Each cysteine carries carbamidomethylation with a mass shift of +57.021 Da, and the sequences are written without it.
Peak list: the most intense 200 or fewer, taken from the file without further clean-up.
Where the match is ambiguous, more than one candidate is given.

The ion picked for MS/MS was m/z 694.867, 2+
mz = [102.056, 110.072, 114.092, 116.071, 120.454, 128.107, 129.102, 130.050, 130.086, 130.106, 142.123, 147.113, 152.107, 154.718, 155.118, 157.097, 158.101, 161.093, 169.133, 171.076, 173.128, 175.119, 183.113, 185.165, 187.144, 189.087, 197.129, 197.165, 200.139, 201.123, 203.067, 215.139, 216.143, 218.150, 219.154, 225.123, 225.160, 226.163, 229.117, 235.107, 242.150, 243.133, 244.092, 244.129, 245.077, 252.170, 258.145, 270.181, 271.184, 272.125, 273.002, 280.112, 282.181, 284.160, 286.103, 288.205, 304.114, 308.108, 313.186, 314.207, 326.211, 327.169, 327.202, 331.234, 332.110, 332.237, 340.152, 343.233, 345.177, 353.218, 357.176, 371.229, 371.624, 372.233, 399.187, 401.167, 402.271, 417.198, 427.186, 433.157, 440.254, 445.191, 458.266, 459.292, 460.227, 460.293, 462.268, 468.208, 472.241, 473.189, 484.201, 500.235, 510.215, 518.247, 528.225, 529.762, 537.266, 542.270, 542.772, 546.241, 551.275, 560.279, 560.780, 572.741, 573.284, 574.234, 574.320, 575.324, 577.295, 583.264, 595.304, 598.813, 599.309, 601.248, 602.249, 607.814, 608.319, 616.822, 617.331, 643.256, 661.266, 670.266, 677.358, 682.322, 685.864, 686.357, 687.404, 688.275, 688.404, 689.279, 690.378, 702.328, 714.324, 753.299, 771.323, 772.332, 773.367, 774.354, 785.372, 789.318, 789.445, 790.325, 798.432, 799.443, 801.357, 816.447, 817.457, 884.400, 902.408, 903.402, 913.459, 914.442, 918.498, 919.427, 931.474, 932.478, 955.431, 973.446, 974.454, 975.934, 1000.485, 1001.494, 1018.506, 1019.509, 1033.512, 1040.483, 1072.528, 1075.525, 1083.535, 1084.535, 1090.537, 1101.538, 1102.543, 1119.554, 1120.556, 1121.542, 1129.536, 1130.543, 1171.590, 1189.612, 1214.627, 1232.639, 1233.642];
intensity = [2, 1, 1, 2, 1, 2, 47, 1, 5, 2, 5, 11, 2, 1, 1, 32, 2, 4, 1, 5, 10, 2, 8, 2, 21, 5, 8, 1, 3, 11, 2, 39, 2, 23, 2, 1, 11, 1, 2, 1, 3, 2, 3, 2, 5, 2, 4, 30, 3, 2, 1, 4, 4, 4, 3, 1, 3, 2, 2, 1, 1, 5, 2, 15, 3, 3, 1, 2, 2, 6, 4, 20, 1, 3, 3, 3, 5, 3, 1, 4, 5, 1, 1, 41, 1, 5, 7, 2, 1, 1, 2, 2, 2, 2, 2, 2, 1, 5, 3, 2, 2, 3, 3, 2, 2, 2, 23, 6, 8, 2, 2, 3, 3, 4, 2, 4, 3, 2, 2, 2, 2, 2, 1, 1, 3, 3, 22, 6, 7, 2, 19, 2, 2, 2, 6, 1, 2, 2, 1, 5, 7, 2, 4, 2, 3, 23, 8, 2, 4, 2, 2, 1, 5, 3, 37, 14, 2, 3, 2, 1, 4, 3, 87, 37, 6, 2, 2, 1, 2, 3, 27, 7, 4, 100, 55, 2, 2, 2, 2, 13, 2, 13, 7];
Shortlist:
#1 GVITSDELDGAIAK 99%
Modified residues: none; Formula: C59H101N15O23; Matched intensity: 73%; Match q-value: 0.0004; From protein: DUF1840 domain-containing protein (C7S16_3145, A0AAW9CXD4); Location: 34-47; Organism: Burkholderia thailandensis; Precursor neutral mass: 1387.719 Da; Order taken from the database: G1-V2
Fragment ions: 1119.554 y(11), 1018.506 y(10), 1120.556 y(11) 13C, 129.102 a(2), 459.292 y(5), 215.139 IT internal, 1019.509 y(10) 13C, 931.474 y(9), 157.097 b(2), 270.181 b(3), 574.320 y(6), 218.150 y(2), 816.447 y(8), 687.404 y(7), 187.144 IT-CO internal, 371.229 b(4), 331.234 y(3), 932.478 y(9) 13C, 1232.639 y(12), 147.113 y(1), 201.123 y(2)-NH3, 197.129 IT-H2O internal, 817.457 y(8) 13C, 688.404 y(7) 13C, 1233.642 y(12) 13C, 1101.538 y(11)-H2O, 353.218 b(4)-H2O, 575.324 y(6) 13C, 130.086 y(1)-NH3, 402.271 y(4), 245.077 DE internal, 460.293 y(5) 13C, 189.087 TS internal, 171.076 TS-H2O internal, 440.254 b(5)-H2O, 433.157 TSDE internal, 798.432 y(8)-H2O, 607.814 y(12)-H2O++, 1102.543 y(11)-H2O 13C, 357.176 LDGA internal, 161.093 TS-CO internal, 686.357 p-NH3++, 271.184 b(3) 13C, 200.139 y(2)-H2O, 685.864 p-H2O++, 372.233 b(4) 13C, 417.198 ITSD internal, 244.092 DGA internal, 560.279 y(11)++, 286.103 TSD-H2O internal, 304.114 TSD internal, 332.110 SDE internal, 608.319 y(12)-H2O++ 13C, 560.780 y(11)++ 13C, 332.237 y(3) 13C, 242.150 GAI internal, 616.822 y(12)++, 216.143 IT internal 13C, 130.106 a(2) 13C, 1040.483 b(11)-H2O, 252.170 b(3)-H2O, 551.275 y(11)-H2O++, 203.067 SD internal, 219.154 y(2) 13C, 1171.590 b(12), 343.233 a(4), 229.117 LD internal, 913.459 y(9)-H2O, 158.101 b(2) 13C, 573.284 b(6), 243.133 EL internal, 702.328 b(7), 102.056 imm. E, 1214.627 y(12)-H2O, 313.186 GAIA internal, 914.442 y(9)-NH3, 458.266 b(5), 473.189 DELD internal, 314.207 y(3)-NH3, 445.191 SDEL internal, 225.123 EL-H2O internal

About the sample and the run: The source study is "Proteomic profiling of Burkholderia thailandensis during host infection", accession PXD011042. The study covers Homo sapiens and Burkholderia thailandensis. The peptides come from proteins digested with trypsin. Note that the instrument was Q Exactive.